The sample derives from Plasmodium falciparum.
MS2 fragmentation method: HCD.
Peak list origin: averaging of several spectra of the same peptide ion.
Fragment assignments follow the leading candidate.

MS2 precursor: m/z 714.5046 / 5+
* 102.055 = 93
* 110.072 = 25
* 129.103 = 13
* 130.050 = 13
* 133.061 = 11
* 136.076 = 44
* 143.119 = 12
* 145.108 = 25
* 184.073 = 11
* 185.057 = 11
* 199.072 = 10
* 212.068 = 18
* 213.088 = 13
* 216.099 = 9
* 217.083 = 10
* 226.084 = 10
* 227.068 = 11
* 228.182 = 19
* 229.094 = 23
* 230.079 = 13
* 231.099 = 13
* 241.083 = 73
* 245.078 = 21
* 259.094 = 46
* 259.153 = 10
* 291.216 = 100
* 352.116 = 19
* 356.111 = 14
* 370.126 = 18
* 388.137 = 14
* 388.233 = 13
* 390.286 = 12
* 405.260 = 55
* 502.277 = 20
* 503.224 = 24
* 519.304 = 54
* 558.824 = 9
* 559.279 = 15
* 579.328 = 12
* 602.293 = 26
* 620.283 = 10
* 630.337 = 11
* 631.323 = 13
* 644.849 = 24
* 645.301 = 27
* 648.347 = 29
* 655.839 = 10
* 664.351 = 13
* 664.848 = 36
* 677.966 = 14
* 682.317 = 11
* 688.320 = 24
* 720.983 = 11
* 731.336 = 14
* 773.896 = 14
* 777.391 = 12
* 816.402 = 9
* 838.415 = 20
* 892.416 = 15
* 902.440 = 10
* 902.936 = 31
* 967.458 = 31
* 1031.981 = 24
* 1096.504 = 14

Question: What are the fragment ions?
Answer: {"E immonium": 102.055, "whole tag": 145.108, "b1": 259.153, "y1": 291.216, "int EEE-H2O": 370.126, "int EEE": 388.137, "y2-NH3": 388.233, "y2": 405.260, "y3-NH3": 502.277, "b3": 503.224, "y3": 519.304, "b6-H3PO4^2": 558.824, "y4-H2O": 630.337, "y4-NH3": 631.323, "b8-H3PO4^2": 644.849, "y4": 648.347, "b13^3": 677.966, "b14^3": 720.983, "b10-H3PO4^2": 773.896, "y5": 777.391, "b11-H3PO4^2": 838.415, "y6": 892.416, "b12-H3PO4^2": 902.936, "b13-H3PO4^2": 967.458, "b14-H3PO4^2": 1031.981, "b15-H3PO4^2": 1096.504}

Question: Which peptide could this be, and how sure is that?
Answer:
1. [iTRAQ4plex]-NEDK[iTRAQ4plex]K[iTRAQ4plex]S[Phospho]GDEEEEEEEEEEDEENNK[iTRAQ4plex] - high, 99%

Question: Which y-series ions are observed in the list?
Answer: y1, y2, y3, y4, y5 and y6.

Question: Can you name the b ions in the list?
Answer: b1, b3, b13 and b14.

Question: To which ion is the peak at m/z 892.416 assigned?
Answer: m/z 892.416, ion y6, the last 6 residues (DEENNK), charge 1+.

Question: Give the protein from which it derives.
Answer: DNA/RNA-binding protein ALBA2 (ALBA2, Q8IDN4), residues 93 to 116.